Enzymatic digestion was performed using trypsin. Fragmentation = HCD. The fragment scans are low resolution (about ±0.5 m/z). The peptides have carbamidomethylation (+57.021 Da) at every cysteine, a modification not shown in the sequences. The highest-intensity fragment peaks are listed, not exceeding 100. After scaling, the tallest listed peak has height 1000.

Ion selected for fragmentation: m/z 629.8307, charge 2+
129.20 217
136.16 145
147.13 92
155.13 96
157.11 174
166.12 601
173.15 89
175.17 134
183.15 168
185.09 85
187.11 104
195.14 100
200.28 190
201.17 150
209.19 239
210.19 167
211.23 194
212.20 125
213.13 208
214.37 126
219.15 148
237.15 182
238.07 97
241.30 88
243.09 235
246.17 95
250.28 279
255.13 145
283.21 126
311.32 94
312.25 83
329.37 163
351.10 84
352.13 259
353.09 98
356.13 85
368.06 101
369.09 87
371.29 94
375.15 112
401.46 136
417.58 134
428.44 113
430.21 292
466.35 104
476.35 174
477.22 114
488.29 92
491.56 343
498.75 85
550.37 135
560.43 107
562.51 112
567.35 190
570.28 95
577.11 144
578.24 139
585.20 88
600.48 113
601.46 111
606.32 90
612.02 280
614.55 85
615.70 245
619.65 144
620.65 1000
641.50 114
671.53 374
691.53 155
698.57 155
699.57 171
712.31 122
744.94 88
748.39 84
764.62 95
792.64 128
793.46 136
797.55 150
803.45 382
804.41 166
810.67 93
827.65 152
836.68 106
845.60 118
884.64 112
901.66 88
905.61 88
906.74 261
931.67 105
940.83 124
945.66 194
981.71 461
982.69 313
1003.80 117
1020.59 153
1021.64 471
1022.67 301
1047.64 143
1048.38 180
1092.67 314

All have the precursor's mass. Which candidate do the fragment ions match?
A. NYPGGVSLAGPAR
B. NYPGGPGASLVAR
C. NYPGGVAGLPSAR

C.

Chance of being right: 0.99
Peak assignments: 175.17 y1 | 246.17 y2 | 430.21 y4 | 600.48 y6 | 671.53 y7 | 827.65 y9 | 884.64 y10 | 981.71 y11 | 491.56 y11^2+ | 375.15 b3 | 641.50 b7-18 | 250.28 a2 | 620.65 precursor-18^2+ | 136.16 Imm-Y | 982.69 y11 isotope